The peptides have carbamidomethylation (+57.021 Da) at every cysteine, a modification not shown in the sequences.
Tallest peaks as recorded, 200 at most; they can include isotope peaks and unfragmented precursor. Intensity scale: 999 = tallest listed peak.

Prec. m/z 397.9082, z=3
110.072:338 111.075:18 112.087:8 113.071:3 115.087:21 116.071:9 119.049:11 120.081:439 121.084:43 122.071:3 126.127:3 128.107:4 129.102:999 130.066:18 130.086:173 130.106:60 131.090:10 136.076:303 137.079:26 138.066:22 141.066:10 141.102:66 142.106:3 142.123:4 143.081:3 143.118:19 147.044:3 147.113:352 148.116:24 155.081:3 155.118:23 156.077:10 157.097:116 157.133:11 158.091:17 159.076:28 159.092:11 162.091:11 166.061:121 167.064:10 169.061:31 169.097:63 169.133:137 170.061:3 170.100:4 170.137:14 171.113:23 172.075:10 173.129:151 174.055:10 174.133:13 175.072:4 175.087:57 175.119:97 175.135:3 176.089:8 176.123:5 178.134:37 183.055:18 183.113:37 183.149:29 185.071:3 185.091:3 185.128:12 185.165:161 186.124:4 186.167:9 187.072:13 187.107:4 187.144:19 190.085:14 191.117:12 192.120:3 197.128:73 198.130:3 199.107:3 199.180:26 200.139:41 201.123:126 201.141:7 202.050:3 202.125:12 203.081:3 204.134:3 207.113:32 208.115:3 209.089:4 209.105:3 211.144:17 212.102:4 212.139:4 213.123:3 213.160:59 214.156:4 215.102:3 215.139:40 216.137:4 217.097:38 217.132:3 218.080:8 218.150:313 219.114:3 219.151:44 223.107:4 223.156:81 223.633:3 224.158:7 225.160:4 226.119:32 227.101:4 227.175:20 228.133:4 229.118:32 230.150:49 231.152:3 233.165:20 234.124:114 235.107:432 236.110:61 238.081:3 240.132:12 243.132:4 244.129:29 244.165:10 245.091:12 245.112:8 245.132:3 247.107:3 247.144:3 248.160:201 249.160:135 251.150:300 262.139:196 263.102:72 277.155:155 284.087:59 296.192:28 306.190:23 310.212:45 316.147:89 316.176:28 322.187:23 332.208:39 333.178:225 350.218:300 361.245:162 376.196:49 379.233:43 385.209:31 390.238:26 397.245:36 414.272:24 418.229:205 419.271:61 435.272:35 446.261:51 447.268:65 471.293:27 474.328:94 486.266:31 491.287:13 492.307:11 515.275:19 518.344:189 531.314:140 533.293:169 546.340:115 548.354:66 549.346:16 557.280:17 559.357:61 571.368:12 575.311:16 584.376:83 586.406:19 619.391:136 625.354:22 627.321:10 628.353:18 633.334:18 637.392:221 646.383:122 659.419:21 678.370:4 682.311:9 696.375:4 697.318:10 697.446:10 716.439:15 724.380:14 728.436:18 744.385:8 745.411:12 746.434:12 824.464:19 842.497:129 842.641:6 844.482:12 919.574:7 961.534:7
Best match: VLHPVLSIDAK (confidence 0.99)
Formula: C55H94N14O15
Theoretical neutral mass: 1190.7023 Da
Mass error: +0.4 ppm
Cleavages seen: 9 of 10
Measured neutral mass: 1190.703 Da
Residues whose order the peaks leave open: V1-L2
Identified fragments:
110.072	Imm-H
111.075	Imm-H M+1
129.102	y1-H2O
130.086	y1-NH3
130.106	y1-H2O M+1
131.090	y1-NH3 M+1
147.113	y1
148.116	y1 M+1
185.165	a2
186.167	a2 M+1
200.139	y2-H2O
201.123	y2-NH3
201.141	y2-H2O M+1
202.125	y2-NH3 M+1
213.160	b2
218.150	y2
219.151	y2 M+1
223.633	y4^2+
310.212	internal-PVL
316.147	y3-NH3
332.208	b3-H2O
333.178	y3
350.218	b3
397.245	internal-PVLS
446.261	y4
447.268	b4
518.344	a5
533.293	y5
546.340	b5
625.354	internal-PVLSID
646.383	y6
659.419	b6
842.497	y8

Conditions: The study covers Spodoptera frugiperda and Trichoplusia ni. The sample: strain: Sf21; material: cells; extract: tryptic peptides, high pH reversed-phase prefractionated; method: MaxQuant Andromeda peak list, HCD FTMS. The digest was prepared with trypsin. Where isotope peaks gave a fragment's charge, it was converted to its singly charged m/z.